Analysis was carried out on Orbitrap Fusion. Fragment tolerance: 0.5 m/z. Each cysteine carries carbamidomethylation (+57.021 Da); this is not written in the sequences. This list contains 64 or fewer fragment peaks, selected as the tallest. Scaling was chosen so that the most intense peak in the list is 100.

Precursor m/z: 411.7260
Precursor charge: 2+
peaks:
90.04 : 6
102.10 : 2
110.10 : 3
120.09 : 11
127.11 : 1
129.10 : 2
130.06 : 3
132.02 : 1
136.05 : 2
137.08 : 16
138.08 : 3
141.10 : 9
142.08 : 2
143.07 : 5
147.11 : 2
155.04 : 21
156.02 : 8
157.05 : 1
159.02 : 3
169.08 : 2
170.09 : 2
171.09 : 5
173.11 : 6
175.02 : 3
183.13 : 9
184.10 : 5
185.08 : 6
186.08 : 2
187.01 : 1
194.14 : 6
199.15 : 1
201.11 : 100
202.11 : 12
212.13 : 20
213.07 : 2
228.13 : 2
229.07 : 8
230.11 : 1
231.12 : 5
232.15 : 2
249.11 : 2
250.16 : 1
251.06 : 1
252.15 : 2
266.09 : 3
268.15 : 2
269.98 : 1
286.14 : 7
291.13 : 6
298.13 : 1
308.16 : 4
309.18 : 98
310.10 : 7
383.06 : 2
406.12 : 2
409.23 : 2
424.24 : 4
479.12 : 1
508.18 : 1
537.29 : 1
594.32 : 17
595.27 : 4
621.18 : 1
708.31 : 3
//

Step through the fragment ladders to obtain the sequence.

Neutral precursor mass: 821.437 Da, from m/z 411.7260 at charge 2+.

y ladder from the C-terminus, baseline water + proton = 19.018:
y 155.04: +136.02 = a gap, left open
y 212.13: +57.09 = G
y 309.18: +97.05 = P
y 424.24: +115.06 = D
y 594.32: +170.08 = a gap consistent with A + V, or G + L/I
From the last y ion up to MH+: 228.12 = a gap consistent with D + L/I, or E + V, or M + P, or N + N

b series, reading in from the N-terminus, initial value a proton (1.007):
b2 229.07: +228.06 = a gap consistent with D + L/I, or E + V, or M + P, or N + N
b3 286.14: +57.07 = G

The complement of y 424.24 lies 113.07 from b 286.14: L/I

Result: <228.06>GLDPG<136.02>, incomplete where a mass is shown. Mass does not tell L from I, so L stands for either.

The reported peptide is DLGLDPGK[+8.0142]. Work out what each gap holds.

The gap of 228.06 is DL, calculated 228.111.
The gap of 136.02 is K[+8.0142], calculated 136.109.
The whole peptide comes to 821.437 Da, against 821.437 measured.

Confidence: high, 99%
Assignments:
201.11,a2+
309.18,y3+
155.04,y1+
212.13,y2+
594.32,y6+
137.08,y1-H2O+
229.07,b2+
286.14,b3+
291.13,y3-H2O+
194.14,y2-H2O+
424.24,y4+
595.27,y6+ isotope
268.15,b3-H2O+